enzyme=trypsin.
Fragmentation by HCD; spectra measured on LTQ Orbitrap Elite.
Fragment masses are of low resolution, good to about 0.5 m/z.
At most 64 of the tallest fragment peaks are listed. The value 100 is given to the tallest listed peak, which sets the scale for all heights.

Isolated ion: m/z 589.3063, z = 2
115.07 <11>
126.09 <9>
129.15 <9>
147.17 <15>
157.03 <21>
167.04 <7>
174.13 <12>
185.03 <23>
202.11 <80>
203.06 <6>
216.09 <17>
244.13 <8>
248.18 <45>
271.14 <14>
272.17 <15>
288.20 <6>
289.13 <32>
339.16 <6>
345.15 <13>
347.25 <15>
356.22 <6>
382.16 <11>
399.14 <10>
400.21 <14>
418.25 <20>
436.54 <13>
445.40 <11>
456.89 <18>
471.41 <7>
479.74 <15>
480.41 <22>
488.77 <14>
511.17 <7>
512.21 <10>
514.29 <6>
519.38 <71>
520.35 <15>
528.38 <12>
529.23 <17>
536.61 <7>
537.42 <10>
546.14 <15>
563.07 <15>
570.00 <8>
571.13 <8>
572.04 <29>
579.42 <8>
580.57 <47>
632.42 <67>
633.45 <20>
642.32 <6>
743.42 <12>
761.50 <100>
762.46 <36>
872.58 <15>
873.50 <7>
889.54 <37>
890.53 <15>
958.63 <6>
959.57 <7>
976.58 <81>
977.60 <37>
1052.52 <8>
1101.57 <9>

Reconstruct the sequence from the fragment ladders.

From precursor m/z 589.3063 and charge 2+, the neutral mass comes to 1176.598 Da.

Series: y; read from: C-terminus; start: water plus a proton (19.018):
y1 147.17: +128.15 = K/Q
y2 248.18: +101.01 = T
y3 347.25: +99.07 = V
y4 418.25: +71.00 = A
y5 519.38: +101.13 = T
y6 632.42: +113.04 = L/I
y7 761.50: +129.08 = E
y8 889.54: +128.04 = K/Q
y9 976.58: +87.04 = S
Remainder from the last y ion to MH+: 201.03 = a gap consistent with N + S

From a start of one proton (1.007), the b ions read from the N-terminal end:
b2 202.11: +201.10 = a gap consistent with N + S
b3 289.13: +87.02 = S
b5 546.14: +257.01 = a gap consistent with A + W, or E + K/Q, or R + T

What the steps support is [201.10 Da]S(K/Q)ELTAVT(K/Q); they leave the rest open. Each L may be isoleucine.

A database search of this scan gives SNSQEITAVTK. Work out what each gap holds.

201.10 Da is SN, whose residues add up to 201.075.
Its calculated mass is 1176.599 Da, and the precursor gives 1176.598.

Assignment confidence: firm
Ions assigned:
129.15 y1-H2O
147.17 y1
174.13 a2
185.03 b2-NH3
202.11 b2
248.18 y2
271.14 b3-H2O
272.17 b3-NH3
289.13 b3
347.25 y3
399.14 b4-H2O
400.21 b4-NH3
418.25 y4
445.40 y8²⁺
488.77 y9²⁺
519.38 y5
520.35 y5 M+1
529.23 b5-NH3
546.14 b5
580.57 p-H2O²⁺
632.42 y6
633.45 y6 M+1
642.32 b6-NH3
743.42 y7-H2O or b7-NH3
761.50 y7
762.46 y7 M+1
889.54 y8
890.53 y8 M+1
958.63 y9-H2O
959.57 y9-NH3
976.58 y9
977.60 y9 M+1